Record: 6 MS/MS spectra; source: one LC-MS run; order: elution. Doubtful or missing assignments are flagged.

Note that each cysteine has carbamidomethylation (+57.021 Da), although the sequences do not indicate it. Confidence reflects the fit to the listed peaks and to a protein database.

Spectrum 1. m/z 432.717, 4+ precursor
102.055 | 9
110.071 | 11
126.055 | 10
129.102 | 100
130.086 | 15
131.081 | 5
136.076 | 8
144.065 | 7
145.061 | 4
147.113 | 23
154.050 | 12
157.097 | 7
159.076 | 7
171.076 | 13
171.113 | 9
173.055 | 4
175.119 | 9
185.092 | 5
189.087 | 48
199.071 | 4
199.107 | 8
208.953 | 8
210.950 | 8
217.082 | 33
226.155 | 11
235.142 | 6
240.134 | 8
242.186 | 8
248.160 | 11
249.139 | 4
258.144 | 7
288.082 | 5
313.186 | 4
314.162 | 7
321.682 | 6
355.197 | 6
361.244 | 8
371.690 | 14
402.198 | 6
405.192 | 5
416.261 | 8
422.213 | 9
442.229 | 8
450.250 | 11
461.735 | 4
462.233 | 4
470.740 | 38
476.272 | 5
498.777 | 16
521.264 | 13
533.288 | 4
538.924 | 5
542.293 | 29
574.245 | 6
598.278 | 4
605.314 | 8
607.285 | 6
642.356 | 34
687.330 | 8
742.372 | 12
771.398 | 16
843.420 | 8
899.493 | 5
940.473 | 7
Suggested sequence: LKASN[Deamidated]GDTPTHEDLTK
Conf.: 99%
Mods: deamidation on N5 | Formula: C72H118N20O29 | Calculated mass: 1726.8374 Da | Bonds covered: 12 of 15 | Protein: Protein 4.1 (EPB41, P11171)
Peak assignments: immonium E (102.055) | immonium H (110.071) | y1-18 (129.102) | y1-17 (130.086) | y1 (147.113) | b2 (242.186) | y2 (248.160) | b5-18^2+ (249.139) | b5^2+ (258.144) | internal N[Deamidated]GD (288.082) | y8^3+ (314.162) | y3 (361.244) | y6^2+ (371.690) | internal KASN[Deamidated] (402.198) | y11^3+ (405.192) | y7^2+ (422.213) | y8-18^2+ (461.735) | y8-18^2+ isotope (462.233) | y8^2+ (470.740) | y4 (476.272) | y9^2+ (521.264) | y15^3+ (538.924) | y11-18^2+ (598.278) | y5 (605.314) | y11^2+ (607.285) | b7 (687.330) | y6 (742.372) | y7 (843.420) | y8 (940.473)

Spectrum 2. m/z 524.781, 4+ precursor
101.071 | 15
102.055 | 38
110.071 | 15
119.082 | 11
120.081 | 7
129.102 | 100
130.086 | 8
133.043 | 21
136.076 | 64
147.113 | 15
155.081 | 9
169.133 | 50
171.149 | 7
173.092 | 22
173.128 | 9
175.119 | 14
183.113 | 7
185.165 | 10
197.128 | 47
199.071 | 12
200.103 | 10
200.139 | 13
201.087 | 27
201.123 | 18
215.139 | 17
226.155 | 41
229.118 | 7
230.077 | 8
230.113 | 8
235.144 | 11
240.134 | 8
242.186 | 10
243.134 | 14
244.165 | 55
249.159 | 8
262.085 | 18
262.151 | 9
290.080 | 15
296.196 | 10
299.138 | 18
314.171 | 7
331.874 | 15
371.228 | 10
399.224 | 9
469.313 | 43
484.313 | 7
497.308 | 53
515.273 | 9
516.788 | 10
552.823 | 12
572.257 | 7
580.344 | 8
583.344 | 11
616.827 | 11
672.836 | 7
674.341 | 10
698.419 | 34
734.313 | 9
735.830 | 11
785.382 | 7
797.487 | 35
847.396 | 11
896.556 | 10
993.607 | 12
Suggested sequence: IKELN[Deamidated]NTCEPVVTQPKPK
Conf.: 80%
Other candidates: IKELNN[Deamidated]TCEPVVTQPKPK - 15%
Protein: Heat shock protein 105 kDa (HSPH1, Q92598)
Peak assignments (top candidate): immonium Q (101.071) | immonium E (102.055) | y1-18 (129.102) | y1-17 (130.086) | immonium C(cam) (133.043) | y1 (147.113) | y2-18 (226.155) | b2 (242.186) | y2 (244.165) | internal PVV (296.196) | y9^3+ (331.874) | b3 (371.228) | y4 (469.313) | b4 (484.313) | y9^2+ (497.308) | y10-18^2+ (552.823) | y5-17 (580.344) | y6 (698.419) | y7 (797.487) | y8 (896.556) | y9 (993.607)

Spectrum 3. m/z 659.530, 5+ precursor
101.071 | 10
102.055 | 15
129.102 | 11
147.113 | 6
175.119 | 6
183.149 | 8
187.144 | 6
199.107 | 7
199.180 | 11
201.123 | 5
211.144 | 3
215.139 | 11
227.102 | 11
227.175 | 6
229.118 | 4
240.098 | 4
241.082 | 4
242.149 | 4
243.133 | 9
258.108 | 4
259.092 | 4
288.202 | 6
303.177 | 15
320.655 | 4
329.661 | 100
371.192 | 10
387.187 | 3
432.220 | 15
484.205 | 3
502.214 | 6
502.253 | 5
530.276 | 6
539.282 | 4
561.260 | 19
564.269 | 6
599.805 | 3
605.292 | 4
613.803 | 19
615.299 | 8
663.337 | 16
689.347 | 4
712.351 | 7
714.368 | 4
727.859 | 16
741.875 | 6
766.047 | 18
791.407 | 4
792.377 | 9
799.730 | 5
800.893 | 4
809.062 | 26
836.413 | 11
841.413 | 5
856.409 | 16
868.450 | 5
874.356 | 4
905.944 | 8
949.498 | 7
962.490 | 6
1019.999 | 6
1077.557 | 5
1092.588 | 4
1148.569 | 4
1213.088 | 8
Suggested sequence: DGGDKKEPTQAVVEEQVLDKEEPLPEEQR as its M+1 isotope
Conf.: 90%
Mods: none | Formula: C139H226N38O54 | Calculated mass: 3291.6107 Da | Bonds covered: 17 of 28 | Protein: Band 4.1-like protein 2 (EPB41L2, O43491)
Peak assignments: immonium Q (101.071) | immonium E (102.055) | y1 (175.119) | internal PL-28 (183.149) | internal PT (199.107) | internal VE-28 (201.123) | internal PL (211.144) | internal EP (227.102) | internal VE (229.118) | internal EQ-18 (240.098) | internal EE-18 (241.082) | internal EQ (258.108) | internal EE (259.092) | y2 (303.177) | y5-18^2+ (320.655) | y5^2+ (329.661) | internal KEE (387.187) | y3 (432.220) | internal PEEQ (484.205) | internal DKEE (502.214) | y4 (561.260) | b11^2+ (564.269) | b12-17^2+ (605.292) | b12^2+ (613.803) | b13^2+ (663.337) | b14^2+ (727.859) | y12^2+ (741.875) | b21^3+ (766.047) | y13^2+ (791.407) | b15^2+ (792.377) | b22^3+ (809.062) | b23^3+ (841.413) | b16^2+ (856.409) | y7 (868.450) | b17^2+ (905.944) | b18^2+ (962.490) | b19^2+ (1019.999) | b21^2+ (1148.569) | b22^2+ (1213.088)

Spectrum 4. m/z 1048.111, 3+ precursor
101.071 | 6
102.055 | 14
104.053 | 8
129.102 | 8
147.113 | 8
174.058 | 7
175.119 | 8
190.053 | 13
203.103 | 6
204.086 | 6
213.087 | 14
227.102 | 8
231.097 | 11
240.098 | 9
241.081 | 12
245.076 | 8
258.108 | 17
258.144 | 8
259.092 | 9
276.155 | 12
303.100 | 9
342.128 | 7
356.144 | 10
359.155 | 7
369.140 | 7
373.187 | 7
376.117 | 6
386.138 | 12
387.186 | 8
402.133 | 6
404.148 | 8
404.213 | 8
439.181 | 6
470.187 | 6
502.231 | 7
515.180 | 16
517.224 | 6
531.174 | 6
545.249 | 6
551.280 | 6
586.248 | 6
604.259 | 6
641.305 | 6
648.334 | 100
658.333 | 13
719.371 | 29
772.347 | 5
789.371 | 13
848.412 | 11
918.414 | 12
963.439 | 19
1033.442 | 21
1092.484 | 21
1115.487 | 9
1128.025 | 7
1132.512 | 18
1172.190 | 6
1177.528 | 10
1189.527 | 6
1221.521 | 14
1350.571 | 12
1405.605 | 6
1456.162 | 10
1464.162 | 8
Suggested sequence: QREMLMEDVGSEEEQEEEDEAPFQEK as its M+1 isotope
Conf.: 90%
Mods: none | Formula: C128H197N33O55S2 | Calculated mass: 3140.3074 Da | Bonds covered: 19 of 25 | Protein: Nuclear ubiquitous casein and cyclin-dependent kinase substrate 1 (NUCKS1, Q9H1E3)
Peak assignments: a1 (101.071) | immonium E (102.055) | immonium M (104.053) | y1-18 (129.102) | y1 (147.113) | internal EE-28 (231.097) | internal EQ-18 (240.098) | internal EE-18 (241.081) | internal ED (245.076) | internal EQ (258.108) | y2-18 (258.144) | internal EE (259.092) | y2 (276.155) | internal DVGS (359.155) | internal PFQ (373.187) | internal MED (376.117) | y3-17 (387.186) | y3 (404.213) | internal PFQE (502.231) | b8^2+ (517.224) | b4 (545.249) | y4 (551.280) | b5-17 (641.305) | y5 (648.334) | b5 (658.333) | y6 (719.371) | b6-17 (772.347) | b6 (789.371) | y7 (848.412) | b7 (918.414) | y8 (963.439) | b8 (1033.442) | y9 (1092.484) | b9-17 (1115.487) | b9 (1132.512) | b10 (1189.527) | y10 (1221.521) | y11 (1350.571) | b12 (1405.605)

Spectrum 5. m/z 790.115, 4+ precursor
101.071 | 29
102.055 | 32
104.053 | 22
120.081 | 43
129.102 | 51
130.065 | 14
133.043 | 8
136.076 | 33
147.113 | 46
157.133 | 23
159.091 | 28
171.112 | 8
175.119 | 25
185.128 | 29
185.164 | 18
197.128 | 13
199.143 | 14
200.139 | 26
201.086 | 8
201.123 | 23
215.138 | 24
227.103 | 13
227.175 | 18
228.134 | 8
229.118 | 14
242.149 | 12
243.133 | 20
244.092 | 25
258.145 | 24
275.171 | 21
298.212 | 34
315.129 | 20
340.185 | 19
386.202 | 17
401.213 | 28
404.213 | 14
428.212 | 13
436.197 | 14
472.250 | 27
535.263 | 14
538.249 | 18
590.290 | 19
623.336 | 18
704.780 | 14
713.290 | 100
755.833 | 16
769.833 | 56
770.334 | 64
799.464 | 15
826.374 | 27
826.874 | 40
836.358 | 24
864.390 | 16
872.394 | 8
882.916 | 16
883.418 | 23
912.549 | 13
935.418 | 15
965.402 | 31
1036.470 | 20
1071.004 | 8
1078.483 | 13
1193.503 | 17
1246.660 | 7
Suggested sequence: KADLHDEEDEQDILLAQDLEDMWEQK as its M+1 isotope
Conf.: 90%
Mods: none | Formula: C134H206N34O52S | Calculated mass: 3155.4241 Da | Bonds covered: 13 of 25 | Protein: Large ribosomal subunit protein mL46 (MRPL46, Q9H2W6)
Peak assignments: immonium Q (101.071) | immonium E (102.055) | immonium M (104.053) | y1-18 (129.102) | y1 (147.113) | immonium W (159.091) | b2 (200.139) | y2-17 (258.145) | y2 (275.171) | internal LLA (298.212) | internal AQD (315.129) | y3-18 (386.202) | y3 (404.213) | internal LAQD (428.212) | y4 (590.290) | b12-17^2+ (704.780) | b12^2+ (713.290) | b13^2+ (769.833) | b13^2+ isotope (770.334) | b14^2+ (826.374) | b14^2+ isotope (826.874) | y6 (836.358) | b15^2+ (882.916) | b15^2+ isotope (883.418) | y7 (965.402) | y8 (1078.483) | y9 (1193.503)

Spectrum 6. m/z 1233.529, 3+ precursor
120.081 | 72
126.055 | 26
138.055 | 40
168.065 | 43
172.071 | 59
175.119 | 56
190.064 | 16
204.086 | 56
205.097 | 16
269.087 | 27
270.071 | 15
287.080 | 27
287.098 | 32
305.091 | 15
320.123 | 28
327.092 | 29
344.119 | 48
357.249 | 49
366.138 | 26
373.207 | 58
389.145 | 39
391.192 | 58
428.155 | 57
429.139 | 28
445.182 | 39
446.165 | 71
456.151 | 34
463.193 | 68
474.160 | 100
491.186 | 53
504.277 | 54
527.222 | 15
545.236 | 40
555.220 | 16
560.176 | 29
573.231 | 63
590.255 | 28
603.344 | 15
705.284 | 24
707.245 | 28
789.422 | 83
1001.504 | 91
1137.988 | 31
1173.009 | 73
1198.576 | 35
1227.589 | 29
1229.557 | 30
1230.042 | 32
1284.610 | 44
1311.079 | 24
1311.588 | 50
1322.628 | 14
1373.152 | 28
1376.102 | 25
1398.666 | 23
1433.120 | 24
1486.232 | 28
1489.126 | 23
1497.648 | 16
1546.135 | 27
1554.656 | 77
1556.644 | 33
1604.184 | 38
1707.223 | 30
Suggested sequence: NGDGFVDQDEYIADMFSHEENGPEPDWVLSER as its M+1 isotope
Conf.: 90%
Mods: none | Formula: C160H225N41O59S | Calculated mass: 3696.5587 Da | Bonds covered: 19 of 31 | Protein: Reticulocalbin-1 (RCN1, Q15293)
Peak assignments: immonium F (120.081) | b2 (172.071) | y1 (175.119) | internal GF (205.097) | b3-18 (269.087) | b3-17 (270.071) | b3 (287.098) | internal DGF (320.123) | b4-17 (327.092) | b4 (344.119) | y3 (391.192) | a5 (463.193) | b5-17 (474.160) | b5 (491.186) | y4 (504.277) | b6-17 (573.231) | b6 (590.255) | y5 (603.344) | b7 (705.284) | y6 (789.422) | y8 (1001.504) | y20^2+ (1173.009) | y10 (1227.589) | y21^2+ (1229.557) | y11 (1284.610) | y22^2+ (1311.079) | y22^2+ isotope (1311.588) | y12 (1398.666) | y24^2+ (1433.120) | y26-17^2+ (1546.135) | y26^2+ (1554.656) | y27^2+ (1604.184)

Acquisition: In terms of species, the sample is from Homo sapiens. Sample conditions: method: strong cation exchange fractionation; extract: strong cation exchange peptide fraction; fraction: SCX fraction 4. enzyme=trypsin. The fragments were produced by HCD.